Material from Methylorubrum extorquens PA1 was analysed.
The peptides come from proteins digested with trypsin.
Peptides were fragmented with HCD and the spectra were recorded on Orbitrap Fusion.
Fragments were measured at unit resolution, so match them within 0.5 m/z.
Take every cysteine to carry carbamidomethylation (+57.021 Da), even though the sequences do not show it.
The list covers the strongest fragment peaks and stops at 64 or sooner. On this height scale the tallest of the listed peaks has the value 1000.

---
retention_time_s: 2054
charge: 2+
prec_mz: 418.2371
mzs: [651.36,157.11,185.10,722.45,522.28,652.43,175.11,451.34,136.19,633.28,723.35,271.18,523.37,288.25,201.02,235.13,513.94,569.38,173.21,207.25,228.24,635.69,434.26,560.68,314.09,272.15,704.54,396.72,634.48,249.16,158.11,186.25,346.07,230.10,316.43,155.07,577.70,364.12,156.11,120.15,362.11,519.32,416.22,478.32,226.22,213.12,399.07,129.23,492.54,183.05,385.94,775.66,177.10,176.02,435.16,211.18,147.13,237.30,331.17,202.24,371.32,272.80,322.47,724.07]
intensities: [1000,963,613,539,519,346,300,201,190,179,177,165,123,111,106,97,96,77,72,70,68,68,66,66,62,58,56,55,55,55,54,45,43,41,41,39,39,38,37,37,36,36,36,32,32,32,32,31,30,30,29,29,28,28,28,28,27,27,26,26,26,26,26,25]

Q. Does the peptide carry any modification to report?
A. No, none.

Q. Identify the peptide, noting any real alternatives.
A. LAEAYLR (very strong)

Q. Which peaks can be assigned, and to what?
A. 175.11 y1 | 288.25 y2 | 451.34 y3 | 522.28 y4 | 651.36 y5 | 722.45 y6 | 185.10 b2 | 314.09 b3 | 271.18 y2-NH3 | 434.26 y3-NH3 | 157.11 a2 or y1-H2O | 633.28 y5-H2O or a6 | 136.19 immonium Y | 523.37 y4 isotope | 652.43 y5 isotope | 723.35 y6 isotope

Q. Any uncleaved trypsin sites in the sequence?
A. No site was missed.

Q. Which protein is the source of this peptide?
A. Glutamine synthetase (glnA, A0A1S1P5A7), residues 112 to 118.

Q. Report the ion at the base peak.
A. The ion y5 accounts for m/z 651.36: the last 5 residues (EAYLR), charge 1+.

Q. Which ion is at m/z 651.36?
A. m/z 651.36, ion y5, the last 5 residues (EAYLR), charge 1+.